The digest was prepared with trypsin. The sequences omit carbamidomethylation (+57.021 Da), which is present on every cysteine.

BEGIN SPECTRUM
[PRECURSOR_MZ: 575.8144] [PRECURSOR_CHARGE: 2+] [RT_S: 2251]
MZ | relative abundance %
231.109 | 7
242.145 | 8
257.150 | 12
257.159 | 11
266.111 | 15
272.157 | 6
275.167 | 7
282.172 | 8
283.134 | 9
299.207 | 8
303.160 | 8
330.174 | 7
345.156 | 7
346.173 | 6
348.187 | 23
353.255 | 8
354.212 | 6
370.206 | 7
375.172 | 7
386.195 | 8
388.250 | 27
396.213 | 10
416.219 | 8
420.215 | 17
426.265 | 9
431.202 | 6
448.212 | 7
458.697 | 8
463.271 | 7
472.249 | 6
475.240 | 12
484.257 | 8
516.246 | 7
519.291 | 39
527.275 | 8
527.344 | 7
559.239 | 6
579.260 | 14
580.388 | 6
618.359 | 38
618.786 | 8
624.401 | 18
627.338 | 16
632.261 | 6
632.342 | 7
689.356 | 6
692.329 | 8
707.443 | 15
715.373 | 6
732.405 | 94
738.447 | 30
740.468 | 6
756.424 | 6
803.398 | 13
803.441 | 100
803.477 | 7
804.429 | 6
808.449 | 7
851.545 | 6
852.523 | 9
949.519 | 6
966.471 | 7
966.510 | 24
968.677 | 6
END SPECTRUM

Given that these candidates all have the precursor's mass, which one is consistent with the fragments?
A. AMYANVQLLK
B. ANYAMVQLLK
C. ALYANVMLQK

Which one? C, ALYANVMLQK. The b and y ion matches total 0 for A, 0 for B and 9 for C.

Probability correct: 0.99
Assigned peaks: y2-H2O+ (257.159); y2+ (275.167); b3-H2O+ (330.174); internal NVM (345.156); b3+ (348.187); y3+ (388.250); internal YANV (448.212); y8-NH3++ (475.240); b5-NH3+ (516.246); y4+ (519.291); y5+ (618.359); b6+ (632.342); y6-NH3+ (715.373); y6+ (732.405); y7+ (803.441); y8+ (966.510)
Apparently also in the isolation window: AEVINPAIVPK, charge 2, m/z 575.84; its peaks: b5+ (527.275); y6+ (624.401); y7+ (738.447); b8+ (808.449)